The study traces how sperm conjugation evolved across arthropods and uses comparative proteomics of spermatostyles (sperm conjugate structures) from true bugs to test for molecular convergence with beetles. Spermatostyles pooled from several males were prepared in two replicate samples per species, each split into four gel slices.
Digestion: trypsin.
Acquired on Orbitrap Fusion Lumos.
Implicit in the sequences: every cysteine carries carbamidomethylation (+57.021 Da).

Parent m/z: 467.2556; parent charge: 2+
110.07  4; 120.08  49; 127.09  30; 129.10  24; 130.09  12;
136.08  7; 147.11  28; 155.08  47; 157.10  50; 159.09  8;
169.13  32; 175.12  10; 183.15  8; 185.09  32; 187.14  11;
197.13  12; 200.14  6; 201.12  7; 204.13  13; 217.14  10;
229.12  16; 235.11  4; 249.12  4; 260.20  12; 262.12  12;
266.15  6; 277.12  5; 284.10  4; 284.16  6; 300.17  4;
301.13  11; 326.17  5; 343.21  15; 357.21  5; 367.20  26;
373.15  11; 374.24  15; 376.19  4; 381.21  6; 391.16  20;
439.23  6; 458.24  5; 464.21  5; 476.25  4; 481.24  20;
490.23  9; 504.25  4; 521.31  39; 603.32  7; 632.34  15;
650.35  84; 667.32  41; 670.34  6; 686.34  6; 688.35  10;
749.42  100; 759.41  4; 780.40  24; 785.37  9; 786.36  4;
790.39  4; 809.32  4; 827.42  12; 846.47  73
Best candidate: SPVEFNLK
Estimated probability: 99%
Runners-up: none close
PTMs: none
Share of listed intensity explained: 63%
Cleavages seen: 7 of 7
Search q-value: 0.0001
Source protein: Alpha-1,4 glucan phosphorylase (g.41785, A0A1B6EN98)
Measured neutral mass: 932.497 Da
Order not shown by the fragments: none
What each peak is:
- 147.11: y1
- 260.20: y2
- 374.24: y3
- 521.31: y4
- 650.35: y5
- 749.42: y6
- 846.47: y7
- 185.09: b2
- 284.16: b3
- 129.10: y1-18
- 130.09: y1-17
- 357.21: y3-17
- 632.34: y5-18
- 266.15: b3-18
- 157.10: a2
- 169.13: internal PV-28
- 197.13: internal PV
- 201.12: internal VE-28
- 229.12: internal VE
- 249.12: internal EF-28
- 262.12: internal FN
- 277.12: internal EF
- 326.17: internal PVE
- 373.15: internal EFN-18
- 376.19: internal VEF
- 391.16: internal EFN
- 490.23: internal VEFN
- 120.08: immonium F
Probably mixed in: GPIWNYGK [z=2] - b2 155.08, y2 204.13, y3 367.20, y4 481.24, y5 667.32, y6 780.40